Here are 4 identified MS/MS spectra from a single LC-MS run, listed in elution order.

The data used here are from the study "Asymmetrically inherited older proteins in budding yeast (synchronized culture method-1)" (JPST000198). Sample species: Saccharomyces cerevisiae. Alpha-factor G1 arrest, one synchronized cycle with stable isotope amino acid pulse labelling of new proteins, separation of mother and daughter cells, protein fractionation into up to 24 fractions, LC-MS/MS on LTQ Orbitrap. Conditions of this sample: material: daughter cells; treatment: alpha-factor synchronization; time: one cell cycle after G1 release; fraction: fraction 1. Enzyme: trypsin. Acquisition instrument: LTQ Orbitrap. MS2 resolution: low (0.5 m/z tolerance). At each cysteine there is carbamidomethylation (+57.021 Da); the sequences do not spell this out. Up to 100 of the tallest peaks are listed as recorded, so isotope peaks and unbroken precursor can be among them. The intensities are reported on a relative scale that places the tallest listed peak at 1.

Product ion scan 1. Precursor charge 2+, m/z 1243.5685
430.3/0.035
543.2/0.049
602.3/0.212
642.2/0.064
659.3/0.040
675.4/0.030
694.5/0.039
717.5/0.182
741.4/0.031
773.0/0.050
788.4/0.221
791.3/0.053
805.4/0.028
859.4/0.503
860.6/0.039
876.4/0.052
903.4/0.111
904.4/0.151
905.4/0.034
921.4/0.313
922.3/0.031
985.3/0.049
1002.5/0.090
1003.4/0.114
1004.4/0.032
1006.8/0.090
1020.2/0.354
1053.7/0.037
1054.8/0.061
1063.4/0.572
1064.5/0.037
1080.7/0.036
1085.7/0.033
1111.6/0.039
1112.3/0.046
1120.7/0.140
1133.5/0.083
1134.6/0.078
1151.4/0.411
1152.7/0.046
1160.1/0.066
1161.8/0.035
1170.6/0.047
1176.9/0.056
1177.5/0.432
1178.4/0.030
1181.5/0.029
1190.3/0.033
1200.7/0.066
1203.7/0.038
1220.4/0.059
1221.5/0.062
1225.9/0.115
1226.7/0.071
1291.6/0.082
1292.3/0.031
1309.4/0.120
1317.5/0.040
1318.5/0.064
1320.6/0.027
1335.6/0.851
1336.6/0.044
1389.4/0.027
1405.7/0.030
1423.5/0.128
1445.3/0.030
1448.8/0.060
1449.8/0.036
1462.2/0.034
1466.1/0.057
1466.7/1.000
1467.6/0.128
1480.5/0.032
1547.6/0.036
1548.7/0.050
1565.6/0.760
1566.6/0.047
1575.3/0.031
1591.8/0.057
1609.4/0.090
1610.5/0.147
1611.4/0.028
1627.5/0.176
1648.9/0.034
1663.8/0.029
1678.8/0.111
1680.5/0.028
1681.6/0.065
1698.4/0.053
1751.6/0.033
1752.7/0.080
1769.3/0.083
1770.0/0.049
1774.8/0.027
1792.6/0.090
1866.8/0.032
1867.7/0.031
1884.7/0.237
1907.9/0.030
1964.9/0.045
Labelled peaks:
m/z 430.3: y(4)
m/z 602.3: y(6)
m/z 717.5: y(7)
m/z 788.4: y(8)
m/z 859.4: y(9)
m/z 1063.4: y(11)
m/z 1177.5: y(12)
m/z 1335.6: y(14)
m/z 1466.7: y(15)
m/z 1565.6: y(16)
m/z 1678.8: y(17)
m/z 1792.6: y(18)
m/z 1907.9: y(19)
m/z 1964.9: y(20)
m/z 1120.7: y(22)^2+
m/z 921.4: b(8)
m/z 1020.2: b(9)
m/z 1151.4: b(10)
m/z 1309.4: b(12)
m/z 1423.5: b(13)
m/z 1480.5: b(14)
m/z 1627.5: b(15)
m/z 1884.7: b(18)
m/z 1317.5: y(14)-H2O
m/z 1318.5: y(14)-NH3
m/z 1547.6: y(16)-H2O
m/z 1548.7: y(16)-NH3
m/z 1774.8: y(18)-H2O
m/z 791.3: b(7)-NH3
m/z 903.4: b(8)-H2O
m/z 904.4: b(8)-NH3
m/z 1002.5: b(9)-H2O
m/z 1003.4: b(9)-NH3
m/z 1133.5: b(10)-H2O
m/z 1220.4: b(11)-H2O
m/z 1221.5: b(11)-NH3
m/z 1291.6: b(12)-H2O
m/z 1405.7: b(13)-H2O
m/z 1609.4: b(15)-H2O
m/z 1610.5: b(15)-NH3
m/z 1681.6: b(16)-NH3
m/z 1751.6: b(17)-H2O
m/z 1752.7: b(17)-NH3
m/z 1866.8: b(18)-H2O
m/z 860.6: y(9) 13C
m/z 905.4: b(8)-NH3 13C
m/z 922.3: b(8) 13C
m/z 1004.4: b(9)-NH3 13C
m/z 1064.5: y(11) 13C
m/z 1178.4: y(12) 13C
m/z 1336.6: y(14) 13C
m/z 1467.6: y(15) 13C
m/z 1566.6: y(16) 13C
m/z 1611.4: b(15)-NH3 13C
Candidates: {"VFDCGDNIVMSANGFAADGDALVK": "99%"}
Precursor error: -1.2 ppm
Intensity explained: 81%
Bonds covered: 16 of 23
Protein: Proteasome subunit beta type-6 (PRE7, P23724)

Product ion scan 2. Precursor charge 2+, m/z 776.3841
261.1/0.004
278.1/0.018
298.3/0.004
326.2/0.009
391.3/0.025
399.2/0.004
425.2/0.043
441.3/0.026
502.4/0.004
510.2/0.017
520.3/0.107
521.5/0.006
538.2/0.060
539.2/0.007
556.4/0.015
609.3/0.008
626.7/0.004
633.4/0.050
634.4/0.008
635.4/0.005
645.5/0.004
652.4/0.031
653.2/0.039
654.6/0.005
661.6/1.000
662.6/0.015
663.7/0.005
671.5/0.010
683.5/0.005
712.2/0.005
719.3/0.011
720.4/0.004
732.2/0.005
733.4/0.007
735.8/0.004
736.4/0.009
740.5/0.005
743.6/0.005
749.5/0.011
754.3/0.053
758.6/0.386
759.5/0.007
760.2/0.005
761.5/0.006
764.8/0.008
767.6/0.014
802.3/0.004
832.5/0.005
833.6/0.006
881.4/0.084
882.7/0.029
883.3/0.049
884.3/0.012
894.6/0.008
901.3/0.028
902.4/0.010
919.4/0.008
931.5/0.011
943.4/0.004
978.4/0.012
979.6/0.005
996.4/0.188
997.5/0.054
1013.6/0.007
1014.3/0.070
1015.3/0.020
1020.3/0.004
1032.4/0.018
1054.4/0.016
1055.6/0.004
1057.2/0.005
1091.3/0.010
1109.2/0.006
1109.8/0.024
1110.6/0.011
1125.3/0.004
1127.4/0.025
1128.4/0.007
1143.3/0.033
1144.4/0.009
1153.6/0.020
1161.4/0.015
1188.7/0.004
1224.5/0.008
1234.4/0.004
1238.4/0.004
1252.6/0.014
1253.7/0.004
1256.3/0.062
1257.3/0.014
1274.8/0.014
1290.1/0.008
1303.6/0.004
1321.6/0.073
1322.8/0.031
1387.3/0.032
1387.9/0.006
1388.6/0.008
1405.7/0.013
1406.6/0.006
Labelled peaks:
m/z 391.3: y(3)
m/z 520.3: y(4)
m/z 633.4: y(5)
m/z 881.4: y(7)
m/z 441.3: y(7)^2+
m/z 996.4: y(8)
m/z 1109.8: y(9)
m/z 1321.6: y(11)
m/z 661.6: y(11)^2+
m/z 652.4: y(11)-H2O^2+
m/z 425.2: b(4)-H2O
m/z 538.2: b(5)-H2O
m/z 653.2: b(6)-H2O
m/z 754.3: b(7)-H2O
m/z 901.3: b(8)-H2O
m/z 1014.3: b(9)-H2O
m/z 521.5: y(4) 13C
m/z 539.2: b(5)-H2O 13C
m/z 634.4: y(5) 13C
m/z 902.4: b(8)-H2O 13C
m/z 997.5: y(8) 13C
m/z 1015.3: b(9)-H2O 13C
m/z 1110.6: y(9) 13C
m/z 1322.8: y(11) 13C
Candidates: {"ETPDLDTFIEIMK": "99%"}
Precursor error: -0.1 ppm
Intensity explained: 64%
Bonds covered: 7 of 12
Protein: Pro-apoptotic serine protease NMA111 (NMA111, P53920)

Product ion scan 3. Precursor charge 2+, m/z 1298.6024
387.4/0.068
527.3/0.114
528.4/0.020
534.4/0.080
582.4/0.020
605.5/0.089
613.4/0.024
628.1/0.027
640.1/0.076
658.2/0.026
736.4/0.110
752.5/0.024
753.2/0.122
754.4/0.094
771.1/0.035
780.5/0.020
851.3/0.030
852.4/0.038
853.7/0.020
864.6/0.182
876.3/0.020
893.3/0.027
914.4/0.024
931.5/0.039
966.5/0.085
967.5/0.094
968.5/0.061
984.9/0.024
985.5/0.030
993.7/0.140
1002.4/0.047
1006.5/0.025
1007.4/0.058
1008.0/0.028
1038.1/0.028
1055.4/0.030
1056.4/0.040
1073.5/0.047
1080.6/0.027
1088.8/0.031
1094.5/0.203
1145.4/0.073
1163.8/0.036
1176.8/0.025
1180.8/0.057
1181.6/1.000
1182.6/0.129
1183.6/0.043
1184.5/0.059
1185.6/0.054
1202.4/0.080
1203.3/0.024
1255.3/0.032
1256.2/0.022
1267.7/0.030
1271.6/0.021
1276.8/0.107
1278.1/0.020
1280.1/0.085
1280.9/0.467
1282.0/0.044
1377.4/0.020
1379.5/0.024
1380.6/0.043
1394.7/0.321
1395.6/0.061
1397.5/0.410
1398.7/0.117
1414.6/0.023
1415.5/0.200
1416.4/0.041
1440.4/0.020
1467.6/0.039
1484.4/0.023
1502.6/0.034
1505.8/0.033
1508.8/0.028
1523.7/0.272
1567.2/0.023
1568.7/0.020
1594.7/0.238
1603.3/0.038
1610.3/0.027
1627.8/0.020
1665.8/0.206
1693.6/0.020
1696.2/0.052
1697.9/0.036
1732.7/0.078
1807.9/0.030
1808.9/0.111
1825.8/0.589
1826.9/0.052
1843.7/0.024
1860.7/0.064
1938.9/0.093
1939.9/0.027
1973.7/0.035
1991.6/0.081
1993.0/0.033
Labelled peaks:
m/z 387.4: y(3)
m/z 534.4: y(4)
m/z 605.5: y(5)
m/z 736.4: y(6)
m/z 864.6: y(7)
m/z 1094.5: y(9)
m/z 1181.6: y(10)
m/z 1394.7: y(12)
m/z 1523.7: y(13)
m/z 1594.7: y(14)
m/z 1665.8: y(15)
m/z 1825.8: y(16)
m/z 1938.9: y(17)
m/z 658.2: b(6)
m/z 1002.4: b(9)
m/z 1073.5: b(10)
m/z 1202.4: b(11)
m/z 1415.5: b(13)
m/z 1502.6: b(14)
m/z 1732.7: b(16)
m/z 1860.7: b(17)
m/z 1505.8: y(13)-H2O
m/z 1807.9: y(16)-H2O
m/z 1808.9: y(16)-NH3
m/z 527.3: b(5)-H2O
m/z 914.4: b(8)-NH3
m/z 1055.4: b(10)-H2O
m/z 1056.4: b(10)-NH3
m/z 1184.5: b(11)-H2O
m/z 1397.5: b(13)-H2O
m/z 1843.7: b(17)-NH3
m/z 1973.7: b(18)-H2O
m/z 753.2: b(7)-H2O or y(13)-H2O^2+
m/z 528.4: b(5)-H2O 13C
m/z 1182.6: y(10) 13C
m/z 1185.6: b(11)-H2O 13C
m/z 1203.3: b(11) 13C
m/z 1395.6: y(12) 13C
m/z 1416.4: b(13) 13C
m/z 1826.9: y(16) 13C
m/z 1939.9: y(17) 13C
Candidates: {"ENEGDLICAAENVSTEQMAFLVR": "99%"}
Precursor error: -1.6 ppm
Intensity explained: 66%
Bonds covered: 13 of 22
Protein: 3,4-dihydroxy-2-butanone 4-phosphate synthase (RIB3, Q99258)

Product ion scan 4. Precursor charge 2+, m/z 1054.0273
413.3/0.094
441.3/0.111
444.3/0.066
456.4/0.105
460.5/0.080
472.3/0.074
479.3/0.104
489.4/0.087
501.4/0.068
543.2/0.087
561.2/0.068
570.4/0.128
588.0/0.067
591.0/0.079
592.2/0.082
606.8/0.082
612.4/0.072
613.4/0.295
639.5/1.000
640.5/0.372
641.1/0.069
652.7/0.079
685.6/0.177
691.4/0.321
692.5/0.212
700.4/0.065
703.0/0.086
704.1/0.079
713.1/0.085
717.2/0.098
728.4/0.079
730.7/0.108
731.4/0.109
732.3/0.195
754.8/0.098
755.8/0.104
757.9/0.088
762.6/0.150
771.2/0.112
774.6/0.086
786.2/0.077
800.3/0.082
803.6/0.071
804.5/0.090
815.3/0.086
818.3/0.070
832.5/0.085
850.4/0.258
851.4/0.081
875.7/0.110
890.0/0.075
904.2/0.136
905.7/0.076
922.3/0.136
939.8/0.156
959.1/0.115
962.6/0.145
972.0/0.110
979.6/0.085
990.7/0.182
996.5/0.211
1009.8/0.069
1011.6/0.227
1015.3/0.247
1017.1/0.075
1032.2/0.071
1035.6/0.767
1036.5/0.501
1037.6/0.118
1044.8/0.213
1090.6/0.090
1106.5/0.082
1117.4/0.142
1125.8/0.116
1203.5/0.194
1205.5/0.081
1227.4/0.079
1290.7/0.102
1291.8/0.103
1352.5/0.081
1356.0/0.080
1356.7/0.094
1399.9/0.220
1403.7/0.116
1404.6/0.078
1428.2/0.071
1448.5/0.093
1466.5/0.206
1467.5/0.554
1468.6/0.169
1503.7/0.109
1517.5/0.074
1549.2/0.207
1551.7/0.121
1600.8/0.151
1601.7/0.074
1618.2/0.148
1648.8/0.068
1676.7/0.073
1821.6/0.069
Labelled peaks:
m/z 489.4: y(4)
m/z 691.4: y(6)
m/z 762.6: y(7)
m/z 875.7: y(8)
m/z 990.7: y(9)
m/z 1203.5: y(11)
m/z 1290.7: y(12)
m/z 1403.7: y(13)
m/z 832.5: y(15)^2+
m/z 890.0: y(16)^2+
m/z 939.8: y(17)^2+
m/z 444.3: b(4)
m/z 472.3: y(4)-NH3
m/z 800.3: b(7)-NH3
m/z 1600.8: b(15)-H2O
m/z 1291.8: y(12) 13C
m/z 1404.6: y(13) 13C
Candidates: {"DNVDFILSNVDLAMANSLR": "99%"}
Precursor error: -0.7 ppm
Intensity explained: 15%
Bonds covered: 11 of 18
Protein: DNA-directed RNA polymerase II subunit RPB3 (RPB3, P16370)